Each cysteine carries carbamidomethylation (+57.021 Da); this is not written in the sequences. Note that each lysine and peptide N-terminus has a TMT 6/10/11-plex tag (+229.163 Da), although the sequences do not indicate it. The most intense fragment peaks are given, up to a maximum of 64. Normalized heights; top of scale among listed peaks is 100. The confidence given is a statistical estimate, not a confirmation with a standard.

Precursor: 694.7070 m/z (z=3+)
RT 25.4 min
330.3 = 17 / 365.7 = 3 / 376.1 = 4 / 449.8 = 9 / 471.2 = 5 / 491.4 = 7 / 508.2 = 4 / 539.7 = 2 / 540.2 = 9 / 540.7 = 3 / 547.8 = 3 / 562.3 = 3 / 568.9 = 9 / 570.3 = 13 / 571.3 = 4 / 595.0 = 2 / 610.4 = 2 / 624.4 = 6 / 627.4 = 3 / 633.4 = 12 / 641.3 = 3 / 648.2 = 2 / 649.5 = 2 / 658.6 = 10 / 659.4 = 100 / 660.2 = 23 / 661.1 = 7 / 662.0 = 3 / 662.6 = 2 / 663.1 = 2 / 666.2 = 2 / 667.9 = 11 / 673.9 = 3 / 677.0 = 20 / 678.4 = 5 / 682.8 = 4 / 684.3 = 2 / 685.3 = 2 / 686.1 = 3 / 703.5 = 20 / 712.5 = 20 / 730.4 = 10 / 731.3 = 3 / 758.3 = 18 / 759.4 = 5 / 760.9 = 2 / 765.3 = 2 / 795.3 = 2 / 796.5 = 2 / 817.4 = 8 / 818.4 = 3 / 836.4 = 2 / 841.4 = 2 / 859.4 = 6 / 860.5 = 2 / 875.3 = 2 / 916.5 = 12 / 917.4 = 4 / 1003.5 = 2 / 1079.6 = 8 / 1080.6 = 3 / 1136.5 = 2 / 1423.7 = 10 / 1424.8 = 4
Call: GAIVGMTGYGESAPADK
Certainty: 99%
Monoisotopic mass: 2081.0869 Da
Error: +5.9 ppm
Share of listed intensity explained: 85%
Protein: Transketolase 2 (tktB, P33570)
Residues: 626-642
Species: Escherichia coli
Neutral mass: 2081.099 Da
Order not fixed by the main ion series: G1-I3
Matched peaks: {"y4 2+ or a2": 330.3, "y5 2+": 365.7, "y1": 376.1, "b8-H2O 2+": 449.8, "b3": 471.2, "y2": 491.4, "b9 2+": 540.2, "y3": 562.3, "b10 2+": 568.9, "b4": 570.3, "b4 iso1": 571.3, "b11-H2O 2+": 624.4, "b5": 627.4, "b11 2+": 633.4, "y4-H2O": 641.3, "y4": 659.4, "y4 iso1": 660.2, "b12-H2O 2+": 667.9, "b12 2+": 677.0, "b13-H2O 2+": 703.5, "b13 2+": 712.5, "y5": 730.4, "y5 iso1": 731.3, "b6": 758.3, "b6 iso1": 759.4, "b14 2+": 760.9, "b15 2+": 796.5, "y6": 817.4, "y6 iso1": 818.4, "b7": 859.4, "b7 iso1": 860.5, "b8": 916.5, "b8 iso1": 917.4, "y8": 1003.5, "b9": 1079.6, "b9 iso1": 1080.6, "b10": 1136.5, "b13": 1423.7, "b13 iso1": 1424.8}

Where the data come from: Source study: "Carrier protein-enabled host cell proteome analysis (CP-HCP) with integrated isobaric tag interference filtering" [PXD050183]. The sample was obtained from Escherichia coli. Conditions of this sample: strain: DH5-alpha; material: cell lysate digest; medium: LB broth. Enzyme used for proteolysis: trypsin. Measured on Orbitrap Fusion (CID). Fragment masses are of low resolution, good to about 0.5 m/z.